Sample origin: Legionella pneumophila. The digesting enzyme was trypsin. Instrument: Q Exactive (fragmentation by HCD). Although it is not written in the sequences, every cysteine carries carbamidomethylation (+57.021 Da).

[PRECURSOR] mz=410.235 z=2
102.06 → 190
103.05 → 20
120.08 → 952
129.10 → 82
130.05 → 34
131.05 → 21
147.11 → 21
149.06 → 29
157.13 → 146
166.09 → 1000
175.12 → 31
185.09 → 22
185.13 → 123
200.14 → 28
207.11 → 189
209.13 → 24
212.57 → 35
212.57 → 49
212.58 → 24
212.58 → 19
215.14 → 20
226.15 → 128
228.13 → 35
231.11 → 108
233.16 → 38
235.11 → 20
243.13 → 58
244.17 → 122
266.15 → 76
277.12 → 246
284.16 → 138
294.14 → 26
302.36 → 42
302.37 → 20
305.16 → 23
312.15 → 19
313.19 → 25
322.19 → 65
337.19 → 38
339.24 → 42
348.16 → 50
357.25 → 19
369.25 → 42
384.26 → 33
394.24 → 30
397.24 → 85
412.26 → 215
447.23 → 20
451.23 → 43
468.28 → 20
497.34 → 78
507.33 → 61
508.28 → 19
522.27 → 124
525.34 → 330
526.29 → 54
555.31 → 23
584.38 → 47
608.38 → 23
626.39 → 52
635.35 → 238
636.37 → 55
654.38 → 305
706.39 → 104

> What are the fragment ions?
mz,ion
166.09,y_1 +F
226.15,b_2 +KP
313.19,b_3 +S
412.26,b_4 +V
525.34,b_5 +L
654.38,b_6 +E
277.12,y_2-H2O
209.13,b_2-NH3
394.24,b_4-H2O
507.33,b_5-H2O
636.37,b_6-H2O
384.26,a_4
497.34,a_5
626.39,a_6
185.09,internal-PS
215.14,internal-LE-CO
243.13,internal-LE
266.15,internal-PSV-H2O
284.16,internal-PSV
397.24,internal-PSVL
526.29,internal-PSVLE
102.06,imm E
120.08,imm F

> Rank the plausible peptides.
KPSVLEF
Match probability: 95%
Not ruled out: none